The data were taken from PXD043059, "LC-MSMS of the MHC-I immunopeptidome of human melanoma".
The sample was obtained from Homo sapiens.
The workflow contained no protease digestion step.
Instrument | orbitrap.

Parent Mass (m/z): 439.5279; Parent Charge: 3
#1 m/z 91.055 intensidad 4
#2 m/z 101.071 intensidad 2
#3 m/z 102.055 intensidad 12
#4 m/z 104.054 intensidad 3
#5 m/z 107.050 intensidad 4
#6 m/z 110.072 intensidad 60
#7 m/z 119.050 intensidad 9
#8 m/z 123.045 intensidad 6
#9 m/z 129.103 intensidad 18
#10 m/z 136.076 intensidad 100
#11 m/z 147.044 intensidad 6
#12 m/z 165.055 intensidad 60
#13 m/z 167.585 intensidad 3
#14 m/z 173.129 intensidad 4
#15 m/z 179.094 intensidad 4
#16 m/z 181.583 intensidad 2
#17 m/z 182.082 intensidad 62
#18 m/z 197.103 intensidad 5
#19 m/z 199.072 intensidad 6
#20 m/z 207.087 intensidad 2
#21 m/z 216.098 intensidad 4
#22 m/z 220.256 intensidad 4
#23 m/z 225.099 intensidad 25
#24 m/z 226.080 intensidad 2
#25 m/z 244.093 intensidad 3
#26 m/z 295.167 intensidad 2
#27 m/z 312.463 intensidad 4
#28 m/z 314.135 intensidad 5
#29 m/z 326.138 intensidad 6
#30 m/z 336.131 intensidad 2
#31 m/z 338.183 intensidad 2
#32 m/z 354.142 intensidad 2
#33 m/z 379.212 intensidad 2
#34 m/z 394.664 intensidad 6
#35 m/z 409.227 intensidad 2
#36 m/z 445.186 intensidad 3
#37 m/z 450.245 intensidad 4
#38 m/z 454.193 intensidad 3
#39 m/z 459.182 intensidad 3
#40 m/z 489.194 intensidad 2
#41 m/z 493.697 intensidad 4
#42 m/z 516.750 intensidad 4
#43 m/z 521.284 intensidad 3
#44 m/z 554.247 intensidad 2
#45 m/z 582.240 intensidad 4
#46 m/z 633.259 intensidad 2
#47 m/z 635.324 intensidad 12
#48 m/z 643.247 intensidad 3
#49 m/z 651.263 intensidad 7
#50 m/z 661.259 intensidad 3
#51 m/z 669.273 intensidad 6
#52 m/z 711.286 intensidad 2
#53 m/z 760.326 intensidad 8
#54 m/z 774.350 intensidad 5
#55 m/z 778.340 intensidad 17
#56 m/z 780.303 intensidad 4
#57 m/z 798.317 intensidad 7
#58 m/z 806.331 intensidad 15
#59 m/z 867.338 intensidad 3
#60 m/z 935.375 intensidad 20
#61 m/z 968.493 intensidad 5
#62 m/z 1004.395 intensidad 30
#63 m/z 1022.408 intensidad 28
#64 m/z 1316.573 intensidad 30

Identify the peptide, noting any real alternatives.
HSHGYSHESLY
Confidence: 99%
Other possibilities: none close

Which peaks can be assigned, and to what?
  136.076 immonium Y
  182.082 y1
  110.072 immonium H
  1316.573 precursor
  1004.395 b9-18
  1022.408 b9
  225.099 b2
  935.375 b8
  778.340 a7
  806.331 b7
  102.055 immonium E
  651.263 b6-18
  326.138 b6-18^2
  394.664 b7-18^2
  669.273 b6
  197.103 a2
  582.240 b5
  445.186 internal SHGY
  459.182 b8-18^2
  354.142 internal SHE
  554.247 a5
  295.167 y2
  336.131 internal SHE-18
  207.087 b2-18
  181.583 b3^2

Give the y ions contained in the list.
y1 and y2.

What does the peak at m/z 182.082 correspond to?
You are looking at y1 at m/z 182.082, which corresponds to the last residue (Y), charge 1+.

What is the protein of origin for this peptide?
Zinc transporter SLC39A7 (SLC39A7, Q92504), residues 92 to 102.

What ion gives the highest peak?
Assignment for m/z 136.076: immonium Y, i.e. the immonium ion of tyrosine.